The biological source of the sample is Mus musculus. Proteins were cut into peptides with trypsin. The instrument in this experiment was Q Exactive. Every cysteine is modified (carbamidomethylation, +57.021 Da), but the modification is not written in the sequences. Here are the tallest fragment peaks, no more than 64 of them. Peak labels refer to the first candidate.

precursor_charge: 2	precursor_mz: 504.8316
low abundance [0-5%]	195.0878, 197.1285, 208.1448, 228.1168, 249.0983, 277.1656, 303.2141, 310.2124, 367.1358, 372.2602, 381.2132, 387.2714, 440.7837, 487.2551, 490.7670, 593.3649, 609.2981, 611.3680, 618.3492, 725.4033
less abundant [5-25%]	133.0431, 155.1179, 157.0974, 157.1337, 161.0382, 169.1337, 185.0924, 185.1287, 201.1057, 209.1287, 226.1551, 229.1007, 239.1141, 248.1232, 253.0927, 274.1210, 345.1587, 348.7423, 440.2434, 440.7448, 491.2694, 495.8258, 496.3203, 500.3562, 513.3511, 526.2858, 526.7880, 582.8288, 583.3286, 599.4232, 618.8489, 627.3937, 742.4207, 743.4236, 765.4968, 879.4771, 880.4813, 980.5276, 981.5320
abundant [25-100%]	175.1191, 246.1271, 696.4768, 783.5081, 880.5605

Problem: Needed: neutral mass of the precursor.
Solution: Result 1007.649 Da; calc: (m/z − 1.00728) × 2.

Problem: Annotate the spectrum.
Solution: 175.1191: y1 | 387.2714: y3 | 500.3562: y4 | 599.4232: y5 | 696.4768: y6 | 348.7423: y6²⁺ | 783.5081: y7 | 880.5605: y8 | 440.7837: y8²⁺ | 226.1551: b2 | 765.4968: y7-H2O | 208.1448: b2-H2O | 209.1287: b2-NH3 | 495.8258: p-H2O²⁺ | 496.3203: p-NH3²⁺ | 157.0974: internal PS-CO | 169.1337: internal PV-CO | 185.0924: internal PS | 197.1285: internal PV | 310.2124: internal PVL | 381.2132: internal PSPV | 593.3649: internal PSPVLV

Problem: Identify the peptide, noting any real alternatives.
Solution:
1. KPSPVLVLR - 99%
Likely also present: CLALATHDNPLKR, charge 3, m/z 503.60; its peaks: 274.1210: b2 | 303.2141: y2 | 345.1587: b3 | 513.3511: y4 | 627.3937: y5 | 742.4207: y6 | 879.4771: y7 | 980.5276: y8